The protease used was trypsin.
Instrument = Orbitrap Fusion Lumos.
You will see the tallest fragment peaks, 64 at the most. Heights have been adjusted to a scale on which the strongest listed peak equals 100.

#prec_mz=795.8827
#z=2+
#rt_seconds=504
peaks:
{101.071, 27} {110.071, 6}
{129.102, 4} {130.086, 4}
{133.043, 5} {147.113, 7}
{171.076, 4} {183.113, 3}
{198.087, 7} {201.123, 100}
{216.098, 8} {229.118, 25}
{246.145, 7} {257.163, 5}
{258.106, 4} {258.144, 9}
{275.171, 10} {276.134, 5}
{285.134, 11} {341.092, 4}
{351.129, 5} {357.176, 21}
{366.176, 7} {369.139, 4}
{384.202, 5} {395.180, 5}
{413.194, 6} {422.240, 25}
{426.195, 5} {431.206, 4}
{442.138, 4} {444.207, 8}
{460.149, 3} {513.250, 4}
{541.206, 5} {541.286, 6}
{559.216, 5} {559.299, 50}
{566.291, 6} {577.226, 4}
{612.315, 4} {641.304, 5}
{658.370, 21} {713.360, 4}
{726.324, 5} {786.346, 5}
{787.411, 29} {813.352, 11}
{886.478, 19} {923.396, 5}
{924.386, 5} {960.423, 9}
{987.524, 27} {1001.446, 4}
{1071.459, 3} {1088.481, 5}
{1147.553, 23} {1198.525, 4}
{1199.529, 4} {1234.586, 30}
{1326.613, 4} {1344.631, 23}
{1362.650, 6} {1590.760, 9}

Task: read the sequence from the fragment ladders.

For precursor m/z 795.8827 and charge 2+: neutral mass 1589.751 Da.

y series, read from the C-terminus, beginning at water plus a proton (19.018):
y1 147.113: +128.095 = K
y2 275.171: +128.058 = Q
y3 422.240: +147.069 = F
y4 559.299: +137.059 = H
y5 658.370: +99.071 = V
y6 787.411: +129.041 = E
y7 886.478: +99.067 = V
y8 987.524: +101.046 = T
y9 1147.553: +160.029 = C(+57.02)
y10 1234.586: +87.033 = S
y11 1362.650: +128.064 = Q
The gap from the last y ion to the whole peptide (MH+) is 228.11, which corresponds to a gap consistent with D + L/I, or E + V, or M + P

Take a proton (1.007) as the start and read the b series from the N-terminus:
b2 229.118: +228.111 = a gap consistent with D + L/I, or E + V, or M + P
b3 357.176: +128.058 = Q
b4 444.207: +87.031 = S

The steps fix [gap 228.111]QSC(+57.02)TVEVHFQK, where a mass stands for residues that they leave open.

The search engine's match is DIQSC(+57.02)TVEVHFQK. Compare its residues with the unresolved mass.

Gap 228.111 -> DI (228.111)
The peptide's calculated mass is 1589.751 Da.

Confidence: 99%
Fragment ions:
| m/z | ion |
|---|---|
| 101.07 | Q immonium |
| 110.07 | H immonium |
| 129.10 | y1-H2O |
| 130.09 | y1-NH3 |
| 133.04 | C(cam) immonium |
| 147.11 | y1 |
| 198.09 | internal QS-H2O |
| 201.12 | a2 |
| 216.10 | internal QS |
| 229.12 | b2 |
| 258.14 | y2-NH3 |
| 275.17 | y2 |
| 276.13 | internal FQ |
| 285.13 | internal HF |
| 357.18 | b3 |
| 366.18 | internal EVH |
| 384.20 | internal VHF |
| 413.19 | internal HFQ |
| 422.24 | y3 |
| 426.20 | b4-H2O |
| 444.21 | b4 |
| 541.29 | y4-H2O |
| 559.30 | y4 |
| 658.37 | y5 |
| 786.35 | b7-H2O |
| 787.41 | y6 |
| 886.48 | y7 |
| 987.52 | y8 |
| 1147.55 | y9 |
| 1234.59 | y10 |
| 1344.63 | y11-H2O |
| 1362.65 | y11 |
| 1590.76 | p |